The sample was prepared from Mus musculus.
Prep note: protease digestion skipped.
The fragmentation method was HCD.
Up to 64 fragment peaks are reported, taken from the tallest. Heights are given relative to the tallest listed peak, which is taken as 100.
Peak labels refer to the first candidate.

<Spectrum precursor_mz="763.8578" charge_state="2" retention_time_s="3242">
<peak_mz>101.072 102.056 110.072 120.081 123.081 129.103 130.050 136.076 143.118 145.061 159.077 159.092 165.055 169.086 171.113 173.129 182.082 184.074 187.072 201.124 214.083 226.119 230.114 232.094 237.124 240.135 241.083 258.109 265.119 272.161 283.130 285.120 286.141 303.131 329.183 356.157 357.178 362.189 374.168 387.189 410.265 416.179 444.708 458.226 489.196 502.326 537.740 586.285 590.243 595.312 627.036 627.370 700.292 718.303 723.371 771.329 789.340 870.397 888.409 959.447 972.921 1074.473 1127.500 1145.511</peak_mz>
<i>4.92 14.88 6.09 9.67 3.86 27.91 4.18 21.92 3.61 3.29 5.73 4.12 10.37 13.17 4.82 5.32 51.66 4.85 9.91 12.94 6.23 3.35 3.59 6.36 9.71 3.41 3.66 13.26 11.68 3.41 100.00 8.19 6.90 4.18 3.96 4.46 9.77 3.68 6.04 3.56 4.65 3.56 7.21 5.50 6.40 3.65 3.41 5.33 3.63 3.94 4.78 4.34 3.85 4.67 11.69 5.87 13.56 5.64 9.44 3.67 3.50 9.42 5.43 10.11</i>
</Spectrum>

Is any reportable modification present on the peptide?
No, there is none to report.

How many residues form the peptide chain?
16 amino acid residues.

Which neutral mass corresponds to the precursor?
1525.701 Da, where the mass equals 2 times (m/z − 1.00728).

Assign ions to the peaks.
[(182.082, "y1+ +Y"), (283.130, "y2+ +T"), (145.061, "b2+ +SG"), (232.094, "b3+ +S"), (303.131, "b4+ +A"), (374.168, "b5+ +A"), (489.196, "b6+ +D"), (590.243, "b7+ +T"), (718.303, "b8+ +Q"), (789.340, "b9+ +A"), (888.409, "b10+ +V"), (959.447, "b11+ +A"), (1074.473, "b12+ +D"), (1145.511, "b13+ +A"), (265.119, "y2-H2O+"), (214.083, "b3-H2O+"), (285.120, "b4-H2O+"), (356.157, "b5-H2O+"), (700.292, "b8-H2O+"), (771.329, "b9-H2O+"), (870.397, "b10-H2O+"), (1127.500, "b13-H2O+"), (143.118, "internal-AV-CO"), (159.077, "internal-SA"), (171.113, "internal-AV"), (173.129, "internal-VT-CO"), (187.072, "internal-AD"), (201.124, "internal-VT"), (230.114, "internal-TQ"), (258.109, "internal-AAD"), (272.161, "internal-AVT"), (286.141, "internal-VAD"), (357.178, "internal-AVAD"), (387.189, "internal-DAVT"), (416.179, "internal-ADTQ"), (101.072, "imm Q"), (136.076, "imm Y")]

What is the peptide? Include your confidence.
SGSAADTQAVADAVTY
Certainty: near certain, 99%

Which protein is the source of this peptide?
Proteasome subunit beta type-6 (Psmb6, Q60692), residues 79 to 94.

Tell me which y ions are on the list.
y1 and y2.

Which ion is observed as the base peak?
Ion: y2+. m/z: 283.130. Corresponds to the last 2 residues (TY), charge 1+.

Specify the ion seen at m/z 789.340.
That's b9+ at m/z 789.340, in other words the first 9 residues (SGSAADTQA), charge 1+.